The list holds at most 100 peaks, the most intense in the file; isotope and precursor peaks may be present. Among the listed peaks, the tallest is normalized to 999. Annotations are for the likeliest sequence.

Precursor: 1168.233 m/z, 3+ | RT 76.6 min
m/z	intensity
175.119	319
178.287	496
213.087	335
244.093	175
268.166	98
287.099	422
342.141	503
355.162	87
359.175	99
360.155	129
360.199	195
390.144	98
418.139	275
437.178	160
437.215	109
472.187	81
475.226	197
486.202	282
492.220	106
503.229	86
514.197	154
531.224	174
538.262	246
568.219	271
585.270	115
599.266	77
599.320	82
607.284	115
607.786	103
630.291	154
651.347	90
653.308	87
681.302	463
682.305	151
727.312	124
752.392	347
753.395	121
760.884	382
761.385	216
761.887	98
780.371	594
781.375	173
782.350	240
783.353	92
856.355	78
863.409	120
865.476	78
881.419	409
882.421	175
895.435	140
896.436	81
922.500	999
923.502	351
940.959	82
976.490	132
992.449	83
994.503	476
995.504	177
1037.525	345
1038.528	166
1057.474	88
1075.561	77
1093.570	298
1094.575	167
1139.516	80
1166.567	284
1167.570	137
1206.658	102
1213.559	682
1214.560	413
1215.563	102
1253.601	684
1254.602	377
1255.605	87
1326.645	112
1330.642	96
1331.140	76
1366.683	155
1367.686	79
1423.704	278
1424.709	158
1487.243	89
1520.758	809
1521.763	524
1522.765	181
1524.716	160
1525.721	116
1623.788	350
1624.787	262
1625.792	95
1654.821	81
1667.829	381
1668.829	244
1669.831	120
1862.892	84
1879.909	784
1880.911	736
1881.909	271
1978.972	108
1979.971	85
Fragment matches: y1 175.12, y3 437.22, y4 538.26, y5 651.35, y6 752.39, y7 865.48, y8 922.50, y9 1037.53, y10 1166.57, y11 1253.60, y12 1366.68, y13 1423.70, y14 1520.76, y14++ 760.88, y15 1667.83, y17 1879.91, y18 1978.97, b3 287.10, b4 418.14, b5 531.22, b6 630.29, b14 1524.72, b15 1623.79, y17-NH3 1862.89, b5-NH3 514.20, a4 390.14, a5 503.23, PD internal 213.09, PGL internal 268.17, NMI internal 359.18, PDF internal 360.16, PSDH internal 437.18, PSDHM internal 568.22, PGLSED internal 599.27, PSDHML internal 681.30, PSDHML internal 13C 682.31, y6 13C 753.40, y14++ 13C 761.39, y14++ 13C2 761.89, y8 13C 923.50, y9 13C 1038.53, y10 13C 1167.57, y11 13C 1254.60, y11 13C2 1255.61, y12 13C 1367.69, y13 13C 1424.71, y14 13C 1521.76, y14 13C2 1522.77, b14 13C 1525.72, b15 13C 1624.79, b15 13C2 1625.79, y15 13C 1668.83, y15 13C2 1669.83, y17 13C 1880.91, y17 13C2 1881.91, y18 13C 1979.97
Candidate sequences: {"GDNMIVLTPSDHMLVPDFPGLSEDGITITFDR": 0.99}
Modifications: none
Formula: C154H240N38O51S2
Intensity explained: 64%
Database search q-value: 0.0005

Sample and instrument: Species: Escherichia coli. The sample: run type: fraction series; strain: K12; material: affinity pull-down eluate from cell lysate; genotype: SPA-tagged yacL; treatment: anti-FLAG pull-down, bait YacL; extract: sulfo-SDA crosslinked tryptic peptides, peptide size exclusion fraction; fraction: SEC fraction 06. Enzyme: trypsin. MS/MS acquired on Orbitrap Fusion Lumos.